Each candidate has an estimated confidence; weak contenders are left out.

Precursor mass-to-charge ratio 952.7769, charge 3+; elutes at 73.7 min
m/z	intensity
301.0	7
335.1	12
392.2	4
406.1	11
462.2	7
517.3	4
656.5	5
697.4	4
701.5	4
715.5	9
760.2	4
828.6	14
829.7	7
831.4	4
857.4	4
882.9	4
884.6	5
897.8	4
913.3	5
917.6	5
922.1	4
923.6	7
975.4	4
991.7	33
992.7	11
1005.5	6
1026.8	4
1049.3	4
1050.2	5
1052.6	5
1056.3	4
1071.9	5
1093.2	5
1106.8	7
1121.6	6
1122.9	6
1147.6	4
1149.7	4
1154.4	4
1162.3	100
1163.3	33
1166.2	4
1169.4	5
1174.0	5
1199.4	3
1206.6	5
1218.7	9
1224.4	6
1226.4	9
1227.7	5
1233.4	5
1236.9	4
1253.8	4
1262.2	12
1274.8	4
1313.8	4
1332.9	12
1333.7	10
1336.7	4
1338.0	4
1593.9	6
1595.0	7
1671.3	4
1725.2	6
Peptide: C[Carbamidomethyl]C[Propionamide]AKPESERMPC[Carbamidomethyl]TEDYLSLILNR (0.90)
Chemical formula: C118H194N34O40S4
Calculated mass: 2855.3074 Da
Precursor mass error: +0.5 ppm
Explained intensity: 48%
Bonds covered: 9 of 22
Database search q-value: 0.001
Order not shown by the fragments: C1-C2, P5-E6, S7-M10, P11-C12, T13-D15, S18-R23
Annotation: 335.1 -> b2, 406.1 -> b3, 517.3 -> b4-NH3, 715.5 -> y6, 828.6 -> y7, 829.7 -> y7 13C, 991.7 -> y8, 992.7 -> y8 13C, 1049.3 -> y17²⁺, 1162.3 -> y19²⁺, 1218.7 -> y10-NH3, 1226.4 -> y20²⁺, 1332.9 -> b22-H2O²⁺, 1336.7 -> y11, 1593.9 -> y13, 1595.0 -> y13 13C

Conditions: This sample is of Ovis aries origin. Sample conditions: strain: Ile-de-France; material: granulosa cells from preovulatory follicles; fraction: gel band 2. Digestion protease: trypsin. The data come from LTQ Orbitrap Velos. Expect fragment mass errors of up to 0.5 m/z.